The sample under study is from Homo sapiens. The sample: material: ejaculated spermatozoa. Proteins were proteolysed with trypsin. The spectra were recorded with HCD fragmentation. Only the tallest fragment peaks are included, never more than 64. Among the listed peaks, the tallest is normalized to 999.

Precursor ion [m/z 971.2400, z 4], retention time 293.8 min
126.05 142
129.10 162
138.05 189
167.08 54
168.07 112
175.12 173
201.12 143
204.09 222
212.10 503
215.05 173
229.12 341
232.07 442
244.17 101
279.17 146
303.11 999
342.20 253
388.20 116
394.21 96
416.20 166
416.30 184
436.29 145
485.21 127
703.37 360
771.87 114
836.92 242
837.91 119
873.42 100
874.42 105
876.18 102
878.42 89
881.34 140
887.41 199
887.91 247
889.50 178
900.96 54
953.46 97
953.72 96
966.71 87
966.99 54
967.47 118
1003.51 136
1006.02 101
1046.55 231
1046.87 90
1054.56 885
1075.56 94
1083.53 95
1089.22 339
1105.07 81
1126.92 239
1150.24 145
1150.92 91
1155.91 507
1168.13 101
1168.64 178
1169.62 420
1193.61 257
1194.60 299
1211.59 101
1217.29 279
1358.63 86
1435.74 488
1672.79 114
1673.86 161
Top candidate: AC(cam)ALSIEESC(cam)RPGDKVPPIKPNAGEESVMNLDKLR selected as M+1
Confidence: 90%
Matched intensity: 60% | Protein: Succinate dehydrogenase [ubiquinone] flavoprotein subunit, mitochondrial (SDHA, P31040)
Interpreted peaks: 303.11 b3; 1054.56 y19^2; 1155.91 y31^3; 212.10 int PN; 232.07 b2; 703.37 y19^3; 229.12 int LD; 1089.22 y29^3; 1217.29 y33^3; 1193.61 y32^3; 887.91 b16^2 13C; 836.92 y15^2; 1126.92 y30^3; 887.41 b16^2; 416.30 y3; 889.50 y7; 1168.64 y21^2 13C; 175.12 y1; 416.20 b4; 436.29 int PPIK; 201.12 int LS; 485.21 b5-H2O; 388.20 a4; 1006.02 y18^2; 1168.13 y21^2; 878.42 b16-H2O^2; 966.71 parent-NH3^4; 1105.07 b20^2; 900.96 y16^2